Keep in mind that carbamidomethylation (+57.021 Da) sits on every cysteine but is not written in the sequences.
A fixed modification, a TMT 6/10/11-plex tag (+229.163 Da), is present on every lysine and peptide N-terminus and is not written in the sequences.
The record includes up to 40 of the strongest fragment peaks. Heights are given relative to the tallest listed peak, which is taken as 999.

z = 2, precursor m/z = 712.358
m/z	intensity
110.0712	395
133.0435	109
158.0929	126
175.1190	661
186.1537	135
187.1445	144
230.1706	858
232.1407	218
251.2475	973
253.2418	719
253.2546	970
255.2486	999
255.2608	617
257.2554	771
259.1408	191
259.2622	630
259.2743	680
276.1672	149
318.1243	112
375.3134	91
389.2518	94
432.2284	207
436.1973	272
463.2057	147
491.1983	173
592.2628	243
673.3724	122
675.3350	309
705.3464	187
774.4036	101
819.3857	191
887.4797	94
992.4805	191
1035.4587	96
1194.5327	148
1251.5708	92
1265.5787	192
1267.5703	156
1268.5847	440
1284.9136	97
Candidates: {"SDCLNSELTR": "firm, 99%"}
PTMs: only the fixed ones
Elemental formula: C54[13C]4H99N16[15N]O22S
Monoisotopic mass: 1422.6976 Da
Share of listed intensity explained: 25%
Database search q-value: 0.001
Source protein: MAD, mothers against decapentaplegic interacting protein (MGAL_10B033058, A0A8B6EYR5)
Protein positions: 375-384
Residues whose order the peaks leave open: S1-D2, S6-E7
What each peak is:
110.0712	395	?
133.0435	109	immonium C(cam)
158.0929	126	y(1)-NH3+
175.1190	661	y(1)+
186.1537	135	?
187.1445	144	?
230.1706	858	cleaved tag
232.1407	218	?
251.2475	973	?
253.2418	719	?
253.2546	970	?
255.2486	999	?
255.2608	617	?
257.2554	771	?
259.1408	191	y(2)-NH3+
259.2622	630	?
259.2743	680	?
276.1672	149	y(2)+
318.1243	112	?
375.3134	91	?
389.2518	94	y(3)+
432.2284	207	b(2)+
436.1973	272	?
463.2057	147	?
491.1983	173	?
592.2628	243	b(3)+
673.3724	122	?
675.3350	309	?
705.3464	187	b(4)+
774.4036	101	?
819.3857	191	b(5)+
887.4797	94	?
992.4805	191	y(8)+
1035.4587	96	b(7)+
1194.5327	148	?
1251.5708	92	?
1265.5787	192	?
1267.5703	156	?
1268.5847	440	?
1284.9136	97	?

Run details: Sample organism: Mytilus galloprovincialis. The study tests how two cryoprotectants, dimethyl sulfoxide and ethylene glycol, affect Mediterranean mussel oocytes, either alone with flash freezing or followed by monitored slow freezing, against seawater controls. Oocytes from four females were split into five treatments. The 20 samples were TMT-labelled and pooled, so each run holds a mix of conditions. Sample details: material: oocytes; multiplexed conditions: seawater control, DMSO 1.5 M, ethylene glycol 1.5 M, each cryoprotectant with flash freezing or monitored slow freezing; fraction: 2. Protease used: trypsin. The measurements were made on LTQ Orbitrap Elite.